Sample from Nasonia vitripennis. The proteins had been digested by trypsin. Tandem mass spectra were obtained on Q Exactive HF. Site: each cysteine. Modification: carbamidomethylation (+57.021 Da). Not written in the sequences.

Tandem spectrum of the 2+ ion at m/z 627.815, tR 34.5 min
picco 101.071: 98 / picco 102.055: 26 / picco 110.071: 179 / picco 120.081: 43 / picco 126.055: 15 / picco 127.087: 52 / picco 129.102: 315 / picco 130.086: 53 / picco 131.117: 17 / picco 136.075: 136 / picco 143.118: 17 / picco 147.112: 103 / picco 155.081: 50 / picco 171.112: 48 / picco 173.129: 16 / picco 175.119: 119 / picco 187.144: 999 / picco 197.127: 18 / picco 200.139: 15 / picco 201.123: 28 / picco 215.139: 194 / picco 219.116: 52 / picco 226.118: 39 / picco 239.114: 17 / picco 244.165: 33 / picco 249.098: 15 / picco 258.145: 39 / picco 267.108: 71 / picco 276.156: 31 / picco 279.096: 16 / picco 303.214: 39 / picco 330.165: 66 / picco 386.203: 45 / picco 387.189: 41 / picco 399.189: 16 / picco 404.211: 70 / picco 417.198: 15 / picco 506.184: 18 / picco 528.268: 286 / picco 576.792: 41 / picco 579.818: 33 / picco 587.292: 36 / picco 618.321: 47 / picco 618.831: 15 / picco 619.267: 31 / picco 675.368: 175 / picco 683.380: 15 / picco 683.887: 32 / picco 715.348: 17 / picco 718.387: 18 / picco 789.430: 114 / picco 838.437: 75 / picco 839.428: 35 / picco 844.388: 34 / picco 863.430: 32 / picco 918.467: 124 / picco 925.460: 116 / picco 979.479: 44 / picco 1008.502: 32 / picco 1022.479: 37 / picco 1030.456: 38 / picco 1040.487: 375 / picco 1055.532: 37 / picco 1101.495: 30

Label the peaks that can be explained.
y1 (147.112), y2 (276.156), y3 (404.211), y6 (675.368), y7 (838.437), y8 (925.460), y9 (1040.487), b2 (215.139), b3 (330.165), b4 (417.198), b9 (979.479), y1-H2O (129.102), y1-NH3 (130.086), y2-H2O (258.145), y3-H2O (386.203), y3-NH3 (387.189), y9-H2O (1022.479), b2-H2O (197.127), b4-H2O (399.189), b6-H2O (619.267), a2 (187.144), Q immonium (101.071), E immonium (102.055), Y immonium (136.075)

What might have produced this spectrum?
TIDSYGTIQEK
Estimated confidence: 99%
Alternative assignments: none found